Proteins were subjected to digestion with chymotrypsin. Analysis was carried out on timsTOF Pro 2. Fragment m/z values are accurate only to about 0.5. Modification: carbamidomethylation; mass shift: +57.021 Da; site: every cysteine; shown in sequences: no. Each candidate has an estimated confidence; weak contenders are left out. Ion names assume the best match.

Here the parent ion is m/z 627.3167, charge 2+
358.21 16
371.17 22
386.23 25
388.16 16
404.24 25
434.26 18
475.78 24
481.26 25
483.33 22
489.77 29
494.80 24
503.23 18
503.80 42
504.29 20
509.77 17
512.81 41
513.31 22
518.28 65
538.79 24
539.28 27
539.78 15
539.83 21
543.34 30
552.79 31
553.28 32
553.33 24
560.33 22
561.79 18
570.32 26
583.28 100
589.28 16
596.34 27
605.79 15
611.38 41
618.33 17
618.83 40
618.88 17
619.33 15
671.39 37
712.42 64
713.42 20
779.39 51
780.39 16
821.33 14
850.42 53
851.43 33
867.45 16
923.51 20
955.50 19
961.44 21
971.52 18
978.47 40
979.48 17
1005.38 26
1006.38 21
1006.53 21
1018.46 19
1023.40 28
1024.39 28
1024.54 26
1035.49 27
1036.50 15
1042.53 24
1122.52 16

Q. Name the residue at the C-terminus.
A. L/I = leucine or isoleucine.

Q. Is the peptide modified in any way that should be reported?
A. No.

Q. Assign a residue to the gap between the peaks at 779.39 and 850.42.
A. A residue mass of 71.04, that of alanine (A), matches the observed gap of 71.03.

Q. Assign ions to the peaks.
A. y4+ at 404.24, y7+ +PVA at 671.39, y9+ +FH at 955.50, y10+ +S at 1042.53, y11++ +P at 570.32, b5+ at 583.28, b7+ +PV at 779.39, b8+ +A at 850.42, b9+ +Q at 978.47, b10+ +G at 1035.49, b10++ at 518.28, b11+ +S at 1122.52, y4-H2O+ at 386.23, b9-NH3+ at 961.44, b10-NH3+ at 1018.46, p-H2O++ at 618.33, b7+ 13C at 780.39, b8+ 13C at 851.43, b9+ 13C at 979.48, b10+ 13C at 1036.50

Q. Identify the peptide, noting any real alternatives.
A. NPSFHPVAQGSL
Confidence: almost certain, 99%

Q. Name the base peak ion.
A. Assignment for m/z 583.28: b5+, i.e. the first 5 residues (NPSFH), charge 1+.

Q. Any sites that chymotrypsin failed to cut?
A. n = 1; after F4.

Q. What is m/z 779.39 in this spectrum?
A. That's b7+ at m/z 779.39, in other words the first 7 residues (NPSFHPV), charge 1+.

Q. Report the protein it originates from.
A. Isoform 3 of Microtubule-associated protein 4 (MAP4, P27816-3), residues 185 to 196.